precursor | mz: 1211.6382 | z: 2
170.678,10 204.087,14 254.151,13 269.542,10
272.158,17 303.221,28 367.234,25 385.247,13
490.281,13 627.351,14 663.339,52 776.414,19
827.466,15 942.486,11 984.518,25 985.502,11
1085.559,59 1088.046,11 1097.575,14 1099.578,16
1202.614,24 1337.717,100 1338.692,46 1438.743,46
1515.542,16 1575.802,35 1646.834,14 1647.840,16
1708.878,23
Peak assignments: y4 = 490.281, y5 +H = 627.351, y7 +LS = 827.466, y8 +D = 942.486, y13 = 1337.717, y14 +T = 1438.743, y15 +H = 1575.802, y16 +A = 1646.834, b2 +[Carbamidomethyl]-LT = 272.158, b3 +L = 385.247, b5 +YD = 663.339, b6 +I = 776.414, b8 +AH = 984.518, b9 +T = 1085.559, b12 +PGV = 1338.692, b16 = 1708.878, b20^2 = 1088.046, b2-18 = 254.151, b3-18 = 367.234, prec-18^2 = 1202.614, y16+i = 1647.840
Sequence: [Carbamidomethyl]-LTLYDIAHTPGVAADLSHIETK (moderate, 75%)

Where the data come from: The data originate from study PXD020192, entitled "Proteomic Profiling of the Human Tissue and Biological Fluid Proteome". Species sampled: Homo sapiens. The sample: material: frontal cortex; clinical group: normal. Peptides were produced with trypsin as the protease. Which instrument and fragmentation? Q Exactive HF and HCD.